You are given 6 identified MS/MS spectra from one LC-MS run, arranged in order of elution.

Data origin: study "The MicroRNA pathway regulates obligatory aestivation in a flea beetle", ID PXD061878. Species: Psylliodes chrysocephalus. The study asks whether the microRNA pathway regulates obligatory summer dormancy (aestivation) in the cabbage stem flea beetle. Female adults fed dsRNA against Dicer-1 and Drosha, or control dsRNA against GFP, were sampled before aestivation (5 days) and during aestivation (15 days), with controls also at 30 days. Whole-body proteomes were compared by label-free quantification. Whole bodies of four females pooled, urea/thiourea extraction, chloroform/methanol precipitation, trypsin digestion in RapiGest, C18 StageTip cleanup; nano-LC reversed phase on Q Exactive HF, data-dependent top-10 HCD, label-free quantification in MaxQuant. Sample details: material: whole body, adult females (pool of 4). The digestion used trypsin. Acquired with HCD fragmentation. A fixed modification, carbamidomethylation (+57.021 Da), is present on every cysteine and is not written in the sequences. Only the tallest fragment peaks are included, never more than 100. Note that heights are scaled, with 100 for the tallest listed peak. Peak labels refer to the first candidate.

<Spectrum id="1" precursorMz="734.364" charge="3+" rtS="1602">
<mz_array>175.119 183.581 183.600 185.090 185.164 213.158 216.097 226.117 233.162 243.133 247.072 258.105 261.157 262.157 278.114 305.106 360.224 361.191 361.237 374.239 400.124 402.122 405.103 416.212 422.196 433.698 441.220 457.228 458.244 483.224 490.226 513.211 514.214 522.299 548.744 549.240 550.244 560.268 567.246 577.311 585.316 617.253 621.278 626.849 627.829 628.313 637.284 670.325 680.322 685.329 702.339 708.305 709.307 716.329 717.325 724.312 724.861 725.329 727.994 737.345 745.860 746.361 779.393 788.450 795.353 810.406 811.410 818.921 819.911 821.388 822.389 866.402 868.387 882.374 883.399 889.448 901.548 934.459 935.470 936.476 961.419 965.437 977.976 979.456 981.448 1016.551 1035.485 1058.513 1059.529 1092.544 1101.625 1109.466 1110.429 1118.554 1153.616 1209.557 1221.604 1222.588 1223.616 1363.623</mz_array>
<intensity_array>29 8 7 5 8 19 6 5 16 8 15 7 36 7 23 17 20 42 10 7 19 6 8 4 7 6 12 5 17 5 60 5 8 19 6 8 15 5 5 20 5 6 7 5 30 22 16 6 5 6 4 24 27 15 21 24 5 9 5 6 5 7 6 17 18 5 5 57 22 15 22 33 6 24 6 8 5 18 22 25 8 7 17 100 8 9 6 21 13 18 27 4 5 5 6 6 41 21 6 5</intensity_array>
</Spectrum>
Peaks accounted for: 175.119 y1 | 550.244 y5 | 637.284 y6 | 724.312 y7 | 795.353 y8 | 882.374 y9 | 979.456 y10 | 490.226 y10^2 | 810.406 y16^2 | 737.345 b7 | 866.402 b8 | 433.698 b8^2 | 1092.544 b10 | 1221.604 b11 | 961.419 y10-H2O | 934.459 y18-H2O^2
ID: SVQEHGVEILEPSASSSSNSR with an M+1 precursor - good
Formula: C89H146N28O37
Species: Psylliodes chrysocephalus
Observed mass: 2200.070 Da (M+1 peak)

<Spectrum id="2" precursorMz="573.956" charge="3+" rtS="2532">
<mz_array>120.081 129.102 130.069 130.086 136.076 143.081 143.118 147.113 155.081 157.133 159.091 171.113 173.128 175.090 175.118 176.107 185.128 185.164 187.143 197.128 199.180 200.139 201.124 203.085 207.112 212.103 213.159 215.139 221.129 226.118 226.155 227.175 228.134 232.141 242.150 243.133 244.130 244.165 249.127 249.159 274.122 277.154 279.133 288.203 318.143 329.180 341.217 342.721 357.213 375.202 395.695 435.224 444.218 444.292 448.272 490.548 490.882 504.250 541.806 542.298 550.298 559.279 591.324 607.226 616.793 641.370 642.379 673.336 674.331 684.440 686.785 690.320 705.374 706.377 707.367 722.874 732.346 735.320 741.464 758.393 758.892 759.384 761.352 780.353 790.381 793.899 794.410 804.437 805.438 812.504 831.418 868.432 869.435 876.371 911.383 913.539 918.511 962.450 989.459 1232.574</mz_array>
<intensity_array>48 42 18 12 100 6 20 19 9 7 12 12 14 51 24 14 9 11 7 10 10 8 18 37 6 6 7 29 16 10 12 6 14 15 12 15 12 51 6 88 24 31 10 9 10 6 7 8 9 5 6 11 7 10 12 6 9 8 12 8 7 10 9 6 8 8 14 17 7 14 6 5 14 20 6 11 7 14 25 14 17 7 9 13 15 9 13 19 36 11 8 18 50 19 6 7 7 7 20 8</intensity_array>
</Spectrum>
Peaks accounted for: 147.113 y1 | 244.165 y2 | 375.202 y3 | 504.250 y4 | 690.320 y6 | 761.352 y7 | 876.371 y8 | 989.459 y9 | 559.279 y10^2 | 1232.574 y11 | 616.793 y11^2 | 673.336 y12^2 | 722.874 y13^2 | 758.393 y14^2 | 793.899 y15^2 | 203.085 b2 | 274.122 b3 | 550.298 b11^2 | 129.102 y1-H2O | 130.086 y1-NH3 | 226.155 y2-H2O | 175.090 a2 | 242.150 internal AAV | 357.213 internal IDK | 758.892 y14^2 iso1
ID: MAAVIDKLDAADEMPK with an M+2 precursor - firm
Formula: C73H124N18O25S2
Species: Psylliodes chrysocephalus
Observed mass: 1718.846 Da (M+2 peak)

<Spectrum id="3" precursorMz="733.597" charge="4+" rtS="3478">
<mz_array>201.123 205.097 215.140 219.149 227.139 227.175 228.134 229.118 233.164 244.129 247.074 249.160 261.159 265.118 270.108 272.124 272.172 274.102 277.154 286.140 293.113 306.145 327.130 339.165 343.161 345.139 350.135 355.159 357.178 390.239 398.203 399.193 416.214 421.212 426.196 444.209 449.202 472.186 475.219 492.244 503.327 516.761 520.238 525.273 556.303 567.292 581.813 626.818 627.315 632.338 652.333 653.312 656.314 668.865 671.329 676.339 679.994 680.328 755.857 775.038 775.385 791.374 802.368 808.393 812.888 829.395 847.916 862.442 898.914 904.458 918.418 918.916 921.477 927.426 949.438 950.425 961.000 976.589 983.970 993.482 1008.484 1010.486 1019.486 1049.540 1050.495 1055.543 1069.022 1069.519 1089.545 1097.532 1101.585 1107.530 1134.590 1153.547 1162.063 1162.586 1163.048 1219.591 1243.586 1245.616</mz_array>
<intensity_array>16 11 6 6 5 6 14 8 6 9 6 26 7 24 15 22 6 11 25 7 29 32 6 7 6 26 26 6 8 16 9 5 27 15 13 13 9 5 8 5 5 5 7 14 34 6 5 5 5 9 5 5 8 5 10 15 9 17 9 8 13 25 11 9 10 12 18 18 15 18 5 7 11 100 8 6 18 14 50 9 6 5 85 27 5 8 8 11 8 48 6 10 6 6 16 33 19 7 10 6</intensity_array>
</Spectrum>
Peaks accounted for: 556.303 y4 | 671.329 y5 | 802.368 y6 | 949.438 y7 | 475.219 y7^2 | 1050.495 y8 | 653.312 y11^2 | 898.914 y15^2 | 927.426 y16^2 | 983.970 y17^2 | 656.314 y17^3 | 1019.486 y18^2 | 679.994 y18^3 | 1069.022 y19^2 | 1097.532 y20^2 | 1162.063 y21^2 | 775.038 y21^3 | 1243.586 y22^2 | 829.395 y22^3 | 345.139 b4 | 444.209 b5 | 812.888 b16^2 | 918.418 y16-H2O^2 | 918.916 y16-NH3^2 | 1010.486 y18-H2O^2 | 1153.547 y21-NH3^2 | 270.108 b3-H2O | 327.130 b4-H2O | 426.196 b5-H2O | 416.214 a5 | 228.134 internal GVA | 272.124 internal DGV | 274.102 internal TDG | 286.140 internal EGV | 343.161 internal IGGD | 350.135 internal YEG | 357.178 internal EGVA | 449.202 internal GVYE | 680.328 y18^3 iso1 | 1069.519 y19^2 iso1
ID: ATDGVYEGVAIGGDRYPGTTFMDHIMR with an M+2 precursor - firm
Formula: C127H193N35O41S2
Species: Psylliodes chrysocephalus
Observed mass: 2930.359 Da (M+2 peak)

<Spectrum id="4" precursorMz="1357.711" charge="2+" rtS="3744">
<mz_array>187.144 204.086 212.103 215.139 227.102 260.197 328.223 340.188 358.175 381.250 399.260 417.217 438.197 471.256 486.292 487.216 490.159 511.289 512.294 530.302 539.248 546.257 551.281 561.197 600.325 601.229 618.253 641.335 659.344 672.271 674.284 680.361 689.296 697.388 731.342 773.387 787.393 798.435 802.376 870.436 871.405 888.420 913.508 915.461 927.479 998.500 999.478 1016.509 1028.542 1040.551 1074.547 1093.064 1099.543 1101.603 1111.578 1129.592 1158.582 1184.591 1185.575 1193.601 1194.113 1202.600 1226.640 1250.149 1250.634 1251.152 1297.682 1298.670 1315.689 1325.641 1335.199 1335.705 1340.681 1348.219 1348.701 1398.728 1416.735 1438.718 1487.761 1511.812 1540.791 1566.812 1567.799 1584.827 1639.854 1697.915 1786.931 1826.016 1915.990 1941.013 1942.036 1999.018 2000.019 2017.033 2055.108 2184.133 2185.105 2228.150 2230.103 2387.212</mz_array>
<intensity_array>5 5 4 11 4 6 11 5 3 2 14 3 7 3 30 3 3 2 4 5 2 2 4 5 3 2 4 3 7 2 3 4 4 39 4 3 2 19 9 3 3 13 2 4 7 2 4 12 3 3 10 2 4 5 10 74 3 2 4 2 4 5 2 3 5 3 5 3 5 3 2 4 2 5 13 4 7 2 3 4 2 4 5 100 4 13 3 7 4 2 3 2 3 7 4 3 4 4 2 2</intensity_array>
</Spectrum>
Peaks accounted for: 260.197 y2 | 486.292 y4 | 697.388 y6 | 798.435 y7 | 927.479 y8 | 1074.547 y9 | 1202.600 y10 | 1315.689 y11 | 1416.735 y12 | 1487.761 y13 | 1584.827 y14 | 1697.915 y15 | 1826.016 y16 | 913.508 y16^2 | 2184.133 y19 | 1193.601 y21^2 | 1250.149 y22^2 | 215.139 b2 | 328.223 b3 | 399.260 b4 | 530.302 b5 | 659.344 b6 | 773.387 b7 | 888.420 b8 | 1016.509 b9 | 1129.592 b10 | 1226.640 b11 | 1297.682 b12 | 1398.728 b13 | 1511.812 b14 | 1786.931 b16 | 1915.990 b17 | 2017.033 b18 | 680.361 y6-NH3 | 1184.591 y10-H2O | 1185.575 y10-NH3 | 1298.670 y11-NH3 | 1566.812 y14-H2O | 1567.799 y14-NH3 | 381.250 b4-H2O | 512.294 b5-H2O | 641.335 b6-H2O | 998.500 b9-H2O | 999.478 b9-NH3 | 1111.578 b10-H2O | 1999.018 b18-H2O | 2000.019 b18-NH3 | 187.144 a2 | 1101.603 a10 | 1348.701 precursor-NH3^2 | 212.103 internal PN | 227.102 internal PE | 340.188 internal PEI | 358.175 internal NDK | 438.197 internal PNPE | 471.256 internal NDKI | 487.216 internal ENDK | 490.159 internal MEND | 511.289 internal PATLQ | 551.281 internal PNPEI | 1194.113 y21^2 iso1
ID: TIIAMENDKIPATLQFETPNPEIK with an M+1 precursor - firm
Formula: C121H197N29O39S
Species: Psylliodes chrysocephalus
Observed mass: 2713.407 Da (M+1 peak)

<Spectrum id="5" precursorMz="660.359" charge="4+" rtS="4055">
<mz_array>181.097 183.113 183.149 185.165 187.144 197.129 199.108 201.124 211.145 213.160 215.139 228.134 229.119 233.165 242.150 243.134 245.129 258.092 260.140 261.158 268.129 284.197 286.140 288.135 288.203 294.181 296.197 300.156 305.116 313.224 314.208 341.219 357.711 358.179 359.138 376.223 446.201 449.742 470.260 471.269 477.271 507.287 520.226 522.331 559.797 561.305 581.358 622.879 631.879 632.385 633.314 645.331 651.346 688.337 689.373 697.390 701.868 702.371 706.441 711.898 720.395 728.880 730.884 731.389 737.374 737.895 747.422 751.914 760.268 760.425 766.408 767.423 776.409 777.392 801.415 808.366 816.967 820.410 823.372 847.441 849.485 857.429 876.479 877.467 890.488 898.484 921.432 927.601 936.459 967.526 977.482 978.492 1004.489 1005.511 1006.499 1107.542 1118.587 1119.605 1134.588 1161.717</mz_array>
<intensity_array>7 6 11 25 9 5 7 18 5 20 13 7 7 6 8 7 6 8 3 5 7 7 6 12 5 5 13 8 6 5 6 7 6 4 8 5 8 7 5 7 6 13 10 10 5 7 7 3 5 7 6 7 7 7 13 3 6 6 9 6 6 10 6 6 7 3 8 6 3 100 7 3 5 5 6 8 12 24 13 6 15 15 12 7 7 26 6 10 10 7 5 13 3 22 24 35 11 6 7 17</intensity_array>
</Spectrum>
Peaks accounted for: 927.601 y8 | 1161.717 y10 | 581.358 y10^2 | 631.879 y11^2 | 711.898 y12^2 | 760.425 y13^2 | 507.287 y13^3 | 816.967 y14^2 | 284.197 b3 | 341.219 b4 | 470.260 b5 | 697.390 b7 | 1004.489 b9 | 622.879 y11-H2O^2 | 751.914 y13-NH3^2 | 313.224 a4 | 242.150 internal AIG | 300.156 internal IGE | 359.138 internal PCT | 632.385 y11^2 iso1
ID: VAIGELNCFLPCTPHGVIELIKR with an M+2 precursor - firm
Formula: C118H194N32O32S2
Species: Psylliodes chrysocephalus
Observed mass: 2637.407 Da (M+2 peak)

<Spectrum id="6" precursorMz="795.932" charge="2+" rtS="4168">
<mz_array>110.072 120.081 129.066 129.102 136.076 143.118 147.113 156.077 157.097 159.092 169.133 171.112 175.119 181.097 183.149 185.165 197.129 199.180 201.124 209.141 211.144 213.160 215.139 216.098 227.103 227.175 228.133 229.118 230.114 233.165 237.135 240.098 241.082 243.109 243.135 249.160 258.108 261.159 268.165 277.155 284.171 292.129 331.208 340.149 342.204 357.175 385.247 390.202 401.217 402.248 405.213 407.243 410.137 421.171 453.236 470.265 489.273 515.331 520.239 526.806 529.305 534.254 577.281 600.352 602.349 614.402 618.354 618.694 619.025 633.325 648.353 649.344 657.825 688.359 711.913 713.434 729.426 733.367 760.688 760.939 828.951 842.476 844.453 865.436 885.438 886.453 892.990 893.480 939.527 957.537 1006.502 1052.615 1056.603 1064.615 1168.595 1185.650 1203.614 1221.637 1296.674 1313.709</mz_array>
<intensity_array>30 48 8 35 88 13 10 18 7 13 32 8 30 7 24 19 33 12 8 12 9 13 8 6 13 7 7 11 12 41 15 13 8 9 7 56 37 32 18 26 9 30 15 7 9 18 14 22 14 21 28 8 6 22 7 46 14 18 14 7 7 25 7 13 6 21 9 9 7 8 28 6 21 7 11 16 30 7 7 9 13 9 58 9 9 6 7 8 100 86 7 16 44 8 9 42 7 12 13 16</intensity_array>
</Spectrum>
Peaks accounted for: 175.119 y1 | 331.208 y3 | 402.248 y4 | 515.331 y5 | 614.402 y6 | 729.426 y7 | 844.453 y8 | 957.537 y9 | 1056.603 y10 | 1185.650 y11 | 1313.709 y12 | 277.155 b2 | 405.213 b3 | 534.254 b4 | 633.325 b5 | 939.527 y9-H2O | 470.265 y9-H2O^2 | 1296.674 y12-NH3 | 648.353 y12-H2O^2 | 249.160 a2 | 129.066 internal AG | 129.102 internal GV-CO | 157.097 internal GV | 185.165 internal VI-CO | 201.124 internal EV-CO | 213.160 internal VI | 228.133 internal AGV | 229.118 internal EV | 230.114 internal QE-CO | 240.098 internal QE-H2O | 258.108 internal QE | 292.129 internal YQ | 342.204 internal EVI | 357.175 internal QEV | 421.171 internal YQE | 520.239 internal YQEV | 136.076 immonium Y
ID: IYQEVIDDVIAGVR with an M+1 precursor - firm
Formula: C71H116N18O23
Species: Psylliodes chrysocephalus
Observed mass: 1589.849 Da (M+1 peak)